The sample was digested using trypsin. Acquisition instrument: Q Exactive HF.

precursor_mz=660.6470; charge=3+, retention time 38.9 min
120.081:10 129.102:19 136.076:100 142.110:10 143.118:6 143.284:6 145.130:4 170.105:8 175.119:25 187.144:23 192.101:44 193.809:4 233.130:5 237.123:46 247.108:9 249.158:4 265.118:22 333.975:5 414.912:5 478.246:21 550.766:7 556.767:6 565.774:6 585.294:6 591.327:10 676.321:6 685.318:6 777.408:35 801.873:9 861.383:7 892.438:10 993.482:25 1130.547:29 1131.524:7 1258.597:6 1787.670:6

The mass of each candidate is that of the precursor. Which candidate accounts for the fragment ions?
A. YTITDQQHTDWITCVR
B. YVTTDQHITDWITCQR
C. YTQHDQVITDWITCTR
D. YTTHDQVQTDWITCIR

Option A. Count the b and y ions that match: 11 for A, 1 for B, 2 for C and 2 for D.

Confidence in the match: 0.99
Ions assigned:
- y1, 175.119
- y4, 478.246
- y5, 591.327
- y6, 777.408
- y7, 892.438
- y8, 993.482
- y9, 1130.547
- y9++, 565.774
- y10, 1258.597
- y13++, 801.873
- b2, 265.118
- y9-H2O++, 556.767
- y11-NH3++, 685.318
- b2-H2O, 247.108
- a2, 237.123
- Y immonium, 136.076